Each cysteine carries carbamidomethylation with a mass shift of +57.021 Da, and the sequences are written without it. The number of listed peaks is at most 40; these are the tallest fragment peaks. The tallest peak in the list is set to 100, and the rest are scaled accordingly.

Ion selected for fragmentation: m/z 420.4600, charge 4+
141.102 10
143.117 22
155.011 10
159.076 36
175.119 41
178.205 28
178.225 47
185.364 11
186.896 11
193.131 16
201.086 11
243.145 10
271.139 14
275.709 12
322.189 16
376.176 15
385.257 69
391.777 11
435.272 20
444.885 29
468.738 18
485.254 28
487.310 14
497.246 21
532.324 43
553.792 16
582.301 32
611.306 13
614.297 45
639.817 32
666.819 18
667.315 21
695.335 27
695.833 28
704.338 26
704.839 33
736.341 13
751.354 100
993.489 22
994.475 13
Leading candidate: ISAEDGLK(+114.04)HEYFR
Estimated confidence: very high
Competing matches: none in contention
Formula: C74H111N21O24; Calculated monoisotopic mass: 1677.8111 Da; Error: -0.1 ppm; Explained intensity: 53%; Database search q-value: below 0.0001
Ion assignments:
ion	m/z
y1	175.119
y2	322.189
y3	485.254
y4	614.297
y5	751.354
y5^2+	376.176
y6	993.489
y6^2+	497.246
y7^2+	553.792
y8^2+	582.301
y9^2+	639.817
y10^2+	704.338
y10-H2O^2+	695.335
y10-NH3^2+	695.833
internal SA	159.076
internal AE	201.086
y10^2+ M+1	704.839

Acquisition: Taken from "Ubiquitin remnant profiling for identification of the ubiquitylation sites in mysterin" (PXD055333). Species of origin: Homo sapiens. Recorded for this sample: strain: HEK293T; material: cells; genotype: mysterin RING finger mutant (H4014N) overexpression; extract: K-ε-GG ubiquitin remnant peptide enrichment. Digestion: trypsin. Mass spectrometer Orbitrap Fusion Lumos, fragmentation HCD.